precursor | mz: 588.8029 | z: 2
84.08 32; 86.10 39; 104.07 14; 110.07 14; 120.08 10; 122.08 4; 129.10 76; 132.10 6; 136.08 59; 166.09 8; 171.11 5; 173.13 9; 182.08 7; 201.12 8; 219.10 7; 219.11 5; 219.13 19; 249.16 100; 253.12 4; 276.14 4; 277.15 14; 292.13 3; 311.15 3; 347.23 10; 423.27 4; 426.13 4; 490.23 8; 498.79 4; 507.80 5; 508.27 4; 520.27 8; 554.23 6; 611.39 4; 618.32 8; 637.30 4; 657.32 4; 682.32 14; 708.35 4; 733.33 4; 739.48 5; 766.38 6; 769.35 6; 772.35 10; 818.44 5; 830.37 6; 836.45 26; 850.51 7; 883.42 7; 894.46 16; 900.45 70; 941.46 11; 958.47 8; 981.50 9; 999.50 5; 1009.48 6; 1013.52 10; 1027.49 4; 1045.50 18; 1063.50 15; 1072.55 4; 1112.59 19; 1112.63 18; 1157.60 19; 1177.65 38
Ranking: {"YIKDYM[+15.9949]KSI": "secure"}
Share of listed intensity explained: 57%
Cleavages seen: 7 of 8
Fragment annotation: 132.10 -> y1, 219.13 -> y2, 347.23 -> y3, 657.32 -> y5, 772.35 -> y6, 900.45 -> y7, 1013.52 -> y8, 277.15 -> b2, 520.27 -> b4, 830.37 -> b6, 958.47 -> b7, 1045.50 -> b8, 201.12 -> y2-18, 708.35 -> y6-64, 836.45 -> y7-64, 883.42 -> y7-17, 766.38 -> b6-64, 894.46 -> b7-64, 981.50 -> b8-64, 1027.49 -> b8-18, 249.16 -> a2, 276.14 -> internal M[+15.9949]K, 426.13 -> internal DYM[+15.9949], 554.23 -> internal KDYM[+15.9949], 84.08 -> imm K-17, 86.10 -> imm L/I, 136.08 -> imm Y

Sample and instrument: The study covers Homo sapiens and Human immunodeficiency virus 1. Experimental condition: strain: CD4.221-C*12:02; material: B lymphoblastoid cells; treatment: HIV-1 NL4-3 infection; genotype: virus wild type; time: 3 days post infection; extract: HLA class I peptides (W6/32 immunoprecipitation); fraction: odd fraction pool. Protease digestion: not performed. Acquisition was done on Q Exactive HF.